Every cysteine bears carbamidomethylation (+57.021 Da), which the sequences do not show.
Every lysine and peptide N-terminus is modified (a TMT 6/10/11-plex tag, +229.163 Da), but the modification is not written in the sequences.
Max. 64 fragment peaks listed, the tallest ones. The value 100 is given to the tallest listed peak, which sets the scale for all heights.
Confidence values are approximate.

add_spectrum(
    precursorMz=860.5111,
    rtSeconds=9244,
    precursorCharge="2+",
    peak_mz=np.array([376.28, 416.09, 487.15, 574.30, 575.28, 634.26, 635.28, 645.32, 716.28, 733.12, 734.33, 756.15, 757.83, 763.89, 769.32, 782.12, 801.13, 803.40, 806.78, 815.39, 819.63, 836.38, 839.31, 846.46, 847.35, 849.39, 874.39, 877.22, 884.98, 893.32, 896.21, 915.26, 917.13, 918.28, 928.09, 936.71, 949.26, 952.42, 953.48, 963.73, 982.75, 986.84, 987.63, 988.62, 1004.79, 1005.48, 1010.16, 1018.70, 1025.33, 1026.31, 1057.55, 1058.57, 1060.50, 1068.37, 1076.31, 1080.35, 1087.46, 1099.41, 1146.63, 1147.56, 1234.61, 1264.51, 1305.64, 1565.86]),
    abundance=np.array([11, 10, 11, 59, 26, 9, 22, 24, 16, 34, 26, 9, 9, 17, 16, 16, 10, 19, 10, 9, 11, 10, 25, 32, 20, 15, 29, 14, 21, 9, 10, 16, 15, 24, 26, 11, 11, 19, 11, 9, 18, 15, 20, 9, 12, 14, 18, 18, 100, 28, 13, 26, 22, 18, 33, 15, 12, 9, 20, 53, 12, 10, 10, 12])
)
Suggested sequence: WAFVLASAAPTK
Confidence: 0.99
Calculated monoisotopic mass: 1719.0125 Da | Intensity explained: 27% | Bond coverage: 9 of 11 | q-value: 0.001 | Organism: Homo sapiens | Neutral mass: 1719.008 Da | Order not fixed by the main ion series: S7-A8, P10-T11
Identified fragments: 376.28 y1, 574.30 y3, 645.32 y4, 803.40 y6, 874.39 y7, 987.63 y8, 416.09 b1, 487.15 b2, 634.26 b3, 846.46 b5, 1146.63 b9, 1057.55 b8-H2O, 716.28 y5 or b4-NH3, 575.28 y3 iso1, 847.35 b5 iso1, 988.62 y8 iso1

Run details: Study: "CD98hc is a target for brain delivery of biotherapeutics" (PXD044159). The sample under study is from Homo sapiens. Proteolytic enzyme: trypsin. The peptide ions were fragmented by CID; the mass spectrometer was Orbitrap Fusion. Expect fragment mass errors of up to 0.5 m/z.